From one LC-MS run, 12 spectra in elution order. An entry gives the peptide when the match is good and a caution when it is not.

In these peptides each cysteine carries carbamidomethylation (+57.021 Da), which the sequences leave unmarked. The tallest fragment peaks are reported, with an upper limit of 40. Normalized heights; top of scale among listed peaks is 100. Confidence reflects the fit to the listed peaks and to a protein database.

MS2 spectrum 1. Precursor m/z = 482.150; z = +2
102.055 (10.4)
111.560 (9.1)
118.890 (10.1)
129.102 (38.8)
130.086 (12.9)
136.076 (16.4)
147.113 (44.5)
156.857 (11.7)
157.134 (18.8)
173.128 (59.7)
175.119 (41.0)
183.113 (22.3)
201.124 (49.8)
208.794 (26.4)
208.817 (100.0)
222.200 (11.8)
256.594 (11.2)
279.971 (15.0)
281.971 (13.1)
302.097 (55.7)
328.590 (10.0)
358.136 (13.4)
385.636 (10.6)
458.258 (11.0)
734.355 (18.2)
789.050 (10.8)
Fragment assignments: no ion series assigned
Assignment: unknown

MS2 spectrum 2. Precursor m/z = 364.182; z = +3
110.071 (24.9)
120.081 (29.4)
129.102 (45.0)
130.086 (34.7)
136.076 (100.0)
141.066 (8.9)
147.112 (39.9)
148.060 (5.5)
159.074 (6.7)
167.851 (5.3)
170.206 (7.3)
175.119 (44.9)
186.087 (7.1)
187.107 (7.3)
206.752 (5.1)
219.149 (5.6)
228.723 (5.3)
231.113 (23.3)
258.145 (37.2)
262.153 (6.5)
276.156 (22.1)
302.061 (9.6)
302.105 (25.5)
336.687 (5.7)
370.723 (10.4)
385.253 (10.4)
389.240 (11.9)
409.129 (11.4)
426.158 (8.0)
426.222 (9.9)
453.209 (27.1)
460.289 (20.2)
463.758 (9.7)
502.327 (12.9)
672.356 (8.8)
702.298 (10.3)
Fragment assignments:
m/z 110.071: imm. H
m/z 129.102: y1-18
m/z 130.086: y1-17
m/z 136.076: imm. Y
m/z 147.112: y1
m/z 258.145: y2-18
m/z 276.156: y2
m/z 389.240: y3
m/z 409.129: b3-17
m/z 426.158: b3
m/z 502.327: y4
m/z 702.298: b5
Assignment: CQHYLIEK
Probability: 0.90
Modifications: only the fixed ones; Intensity explained: 54%

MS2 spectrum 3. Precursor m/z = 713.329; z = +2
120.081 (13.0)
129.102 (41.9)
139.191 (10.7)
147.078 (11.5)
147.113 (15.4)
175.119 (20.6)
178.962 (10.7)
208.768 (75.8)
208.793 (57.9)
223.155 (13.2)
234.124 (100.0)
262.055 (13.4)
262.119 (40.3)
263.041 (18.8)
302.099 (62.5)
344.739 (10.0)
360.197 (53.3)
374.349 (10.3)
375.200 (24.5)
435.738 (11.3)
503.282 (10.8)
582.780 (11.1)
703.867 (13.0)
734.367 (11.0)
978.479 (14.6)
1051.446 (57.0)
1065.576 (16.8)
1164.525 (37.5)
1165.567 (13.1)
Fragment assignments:
m/z 120.081: imm. F
m/z 129.102: y1-18
m/z 147.113: y1
m/z 234.124: a2
m/z 262.119: b2
m/z 375.200: b3
m/z 582.780: y10(2+)
m/z 734.367: y6
m/z 1051.446: y9
m/z 1164.525: y10
Assignment: NFLDSDSNEKEK
Probability: 0.75
Alternatives: another sequence or form [0.25]

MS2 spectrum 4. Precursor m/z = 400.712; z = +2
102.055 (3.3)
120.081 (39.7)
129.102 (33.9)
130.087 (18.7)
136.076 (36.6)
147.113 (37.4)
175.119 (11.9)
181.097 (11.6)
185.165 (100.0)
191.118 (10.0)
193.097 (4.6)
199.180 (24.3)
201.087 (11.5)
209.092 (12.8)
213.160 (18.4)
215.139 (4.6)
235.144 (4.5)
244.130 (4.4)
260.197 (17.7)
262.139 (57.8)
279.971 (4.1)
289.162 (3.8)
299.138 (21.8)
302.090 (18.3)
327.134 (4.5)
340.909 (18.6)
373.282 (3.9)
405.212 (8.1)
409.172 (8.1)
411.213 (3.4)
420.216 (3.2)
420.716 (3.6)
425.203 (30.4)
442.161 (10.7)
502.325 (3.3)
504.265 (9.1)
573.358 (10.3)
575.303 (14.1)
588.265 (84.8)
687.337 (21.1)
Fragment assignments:
m/z 129.102: y1-18
m/z 130.087: y1-17
m/z 147.113: y1
m/z 185.165: a2
m/z 213.160: b2
m/z 244.130: y2-18
m/z 262.139: y2
m/z 425.203: b4-17
m/z 442.161: internal NDPD
m/z 588.265: y5
m/z 687.337: y6
Assignment: LVNDPDK
Probability: 0.55
Alternatives: another sequence or form [0.45]

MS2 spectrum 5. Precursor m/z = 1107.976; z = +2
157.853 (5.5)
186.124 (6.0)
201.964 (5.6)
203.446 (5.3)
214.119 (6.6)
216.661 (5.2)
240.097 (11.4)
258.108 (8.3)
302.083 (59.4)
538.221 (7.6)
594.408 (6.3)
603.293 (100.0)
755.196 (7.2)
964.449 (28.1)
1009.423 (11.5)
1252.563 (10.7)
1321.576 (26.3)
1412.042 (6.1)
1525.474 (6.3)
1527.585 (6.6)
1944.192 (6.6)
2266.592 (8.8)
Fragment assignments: no ion series assigned
Assignment: unknown

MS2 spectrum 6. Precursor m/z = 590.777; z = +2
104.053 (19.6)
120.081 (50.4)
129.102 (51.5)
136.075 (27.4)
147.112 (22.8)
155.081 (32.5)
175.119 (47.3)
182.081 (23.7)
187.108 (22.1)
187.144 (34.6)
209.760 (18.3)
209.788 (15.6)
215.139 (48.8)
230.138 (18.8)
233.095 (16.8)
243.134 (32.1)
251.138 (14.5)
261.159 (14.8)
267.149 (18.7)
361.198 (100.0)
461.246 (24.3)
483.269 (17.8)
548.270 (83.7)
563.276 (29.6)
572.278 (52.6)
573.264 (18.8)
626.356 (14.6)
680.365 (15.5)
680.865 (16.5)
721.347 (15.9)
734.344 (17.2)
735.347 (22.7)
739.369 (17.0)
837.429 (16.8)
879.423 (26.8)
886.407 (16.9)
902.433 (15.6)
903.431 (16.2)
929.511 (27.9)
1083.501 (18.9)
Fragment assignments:
m/z 104.053: imm. M
m/z 120.081: imm. F
m/z 136.075: imm. Y
m/z 175.119: y1
m/z 267.149: a2
m/z 739.369: y6
m/z 886.407: y7
Assignment: FFM[Oxidation]ATTQYR
Probability: 0.60
Alternatives: another sequence or form [0.40]

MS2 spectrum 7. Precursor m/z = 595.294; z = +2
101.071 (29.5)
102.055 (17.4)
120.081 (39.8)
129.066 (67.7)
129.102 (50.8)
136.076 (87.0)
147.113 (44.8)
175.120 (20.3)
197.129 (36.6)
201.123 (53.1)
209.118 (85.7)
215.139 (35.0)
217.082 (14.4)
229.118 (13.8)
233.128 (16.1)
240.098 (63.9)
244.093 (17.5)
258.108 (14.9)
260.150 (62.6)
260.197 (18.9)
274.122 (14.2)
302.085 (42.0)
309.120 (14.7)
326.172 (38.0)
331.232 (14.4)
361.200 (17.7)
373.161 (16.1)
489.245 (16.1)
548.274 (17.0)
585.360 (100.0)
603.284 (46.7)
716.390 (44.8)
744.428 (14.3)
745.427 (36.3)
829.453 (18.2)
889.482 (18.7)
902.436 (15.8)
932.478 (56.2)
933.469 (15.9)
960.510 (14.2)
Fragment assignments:
m/z 101.071: imm. Q
m/z 102.055: a1
m/z 129.102: y1-18
m/z 147.113: y1
m/z 240.098: b2-18
m/z 258.108: b2
m/z 260.197: y2
m/z 326.172: internal PDL
m/z 585.360: y5
m/z 932.478: y8
Assignment: EQSEMPDLIK
Probability: 0.90
Modifications: none; Intensity explained: 32%; From protein: PTS mannose transporter subunit IIA (BSQ49_12395, A0A3Q8CAS3)

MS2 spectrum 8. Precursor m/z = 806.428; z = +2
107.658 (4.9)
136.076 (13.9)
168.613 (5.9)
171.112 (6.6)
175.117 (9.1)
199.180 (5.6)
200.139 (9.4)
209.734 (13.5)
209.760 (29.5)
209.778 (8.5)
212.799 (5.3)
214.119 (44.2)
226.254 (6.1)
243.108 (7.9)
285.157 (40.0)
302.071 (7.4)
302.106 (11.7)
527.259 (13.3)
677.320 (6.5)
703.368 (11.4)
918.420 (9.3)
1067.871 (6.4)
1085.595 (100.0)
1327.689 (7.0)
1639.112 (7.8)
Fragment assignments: no ion series assigned
Assignment: no reliable match

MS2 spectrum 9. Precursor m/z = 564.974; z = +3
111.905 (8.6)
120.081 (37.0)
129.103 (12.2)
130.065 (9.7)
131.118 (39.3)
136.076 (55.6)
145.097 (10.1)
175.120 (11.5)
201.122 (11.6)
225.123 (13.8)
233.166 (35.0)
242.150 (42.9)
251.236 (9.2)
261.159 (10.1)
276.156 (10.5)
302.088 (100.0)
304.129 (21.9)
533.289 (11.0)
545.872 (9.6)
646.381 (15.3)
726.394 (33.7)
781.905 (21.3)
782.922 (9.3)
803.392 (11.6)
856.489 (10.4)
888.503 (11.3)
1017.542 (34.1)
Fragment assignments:
m/z 129.103: y1-18
m/z 136.076: imm. Y
m/z 225.123: b2-17
m/z 242.150: b2
m/z 276.156: y2
m/z 533.289: y4
m/z 646.381: y5
m/z 726.394: y12(2+)
m/z 781.905: y13-17(2+)
m/z 888.503: y7
m/z 1017.542: y8
Assignment: IQGTYLEEILKEEK
Probability: 0.90
Modifications: none; Intensity explained: 43%; From protein: Oleate hydratase (BSQ49_02095, A0A3Q8CY23)

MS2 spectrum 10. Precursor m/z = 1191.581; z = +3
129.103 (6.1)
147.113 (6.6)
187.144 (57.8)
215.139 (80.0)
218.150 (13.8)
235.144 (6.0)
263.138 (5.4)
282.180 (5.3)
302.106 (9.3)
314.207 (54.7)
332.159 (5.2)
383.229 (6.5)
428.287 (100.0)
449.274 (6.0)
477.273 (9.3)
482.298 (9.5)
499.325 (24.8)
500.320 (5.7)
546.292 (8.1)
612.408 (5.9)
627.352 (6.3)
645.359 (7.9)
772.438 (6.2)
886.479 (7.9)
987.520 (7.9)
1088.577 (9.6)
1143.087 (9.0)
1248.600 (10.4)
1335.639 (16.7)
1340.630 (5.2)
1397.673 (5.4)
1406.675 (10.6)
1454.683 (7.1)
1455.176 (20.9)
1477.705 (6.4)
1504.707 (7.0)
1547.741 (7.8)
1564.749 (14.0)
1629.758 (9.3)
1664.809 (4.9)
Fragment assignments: no ion series assigned
Assignment: none found

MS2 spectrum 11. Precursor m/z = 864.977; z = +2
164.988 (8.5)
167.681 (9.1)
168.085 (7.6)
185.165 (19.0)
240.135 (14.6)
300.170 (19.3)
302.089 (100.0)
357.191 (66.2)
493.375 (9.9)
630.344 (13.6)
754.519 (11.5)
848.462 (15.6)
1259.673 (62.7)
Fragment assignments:
m/z 300.170: b2
m/z 357.191: b3
m/z 630.344: y11(2+)
m/z 848.462: y7
m/z 1259.673: y11
Assignment: LWGLPSQVFAQVQQK
Probability: 0.90
Modifications: none; Intensity explained: 50%; From protein: Argininosuccinate synthase (argG, A0A3S6QMH3)

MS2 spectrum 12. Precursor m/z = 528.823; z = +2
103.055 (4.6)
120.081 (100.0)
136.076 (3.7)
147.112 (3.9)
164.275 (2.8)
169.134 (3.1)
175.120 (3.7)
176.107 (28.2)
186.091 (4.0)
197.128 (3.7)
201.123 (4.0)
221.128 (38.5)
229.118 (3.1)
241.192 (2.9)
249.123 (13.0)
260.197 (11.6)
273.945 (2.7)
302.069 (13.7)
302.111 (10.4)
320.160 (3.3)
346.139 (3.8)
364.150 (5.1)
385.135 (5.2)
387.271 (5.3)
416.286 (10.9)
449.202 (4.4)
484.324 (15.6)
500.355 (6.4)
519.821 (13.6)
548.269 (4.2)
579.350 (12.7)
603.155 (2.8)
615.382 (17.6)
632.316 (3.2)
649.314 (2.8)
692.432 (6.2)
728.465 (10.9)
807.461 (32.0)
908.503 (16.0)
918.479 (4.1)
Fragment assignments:
m/z 175.120: y1
m/z 387.271: y3
m/z 500.355: y4
m/z 519.821: p-18(2+)
m/z 615.382: y5
m/z 728.465: y6
Assignment: QSIIDLLVR
Probability: 0.85
Alternatives: another sequence or form [0.15]
Modifications: none; Intensity explained: 13%; From protein: lipoate--protein ligase (BSQ49_10020, A0A3S6QW76)

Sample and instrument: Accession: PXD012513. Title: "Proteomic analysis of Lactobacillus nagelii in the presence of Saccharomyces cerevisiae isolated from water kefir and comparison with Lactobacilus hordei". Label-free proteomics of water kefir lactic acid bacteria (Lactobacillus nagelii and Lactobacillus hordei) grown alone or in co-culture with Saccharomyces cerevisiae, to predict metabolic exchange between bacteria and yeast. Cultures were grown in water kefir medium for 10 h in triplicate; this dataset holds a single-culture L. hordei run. Cultures TCA-precipitated, acetone washed, urea lysis with glass-bead disruption, DTT reduction, chloroacetamide alkylation, trypsin digestion, C18 desalting; nanoLC C18 120 min gradient on Q Exactive HF, data-dependent HCD, label-free. Sample conditions: organism: Liquorilactobacillus hordei; strain: TMW 1.1822; material: whole culture cells; treatment: none (single culture); time: 10 hour; medium: water kefir medium. Proteins were subjected to digestion with trypsin. MS/MS on Q Exactive HF, fragmentation by HCD.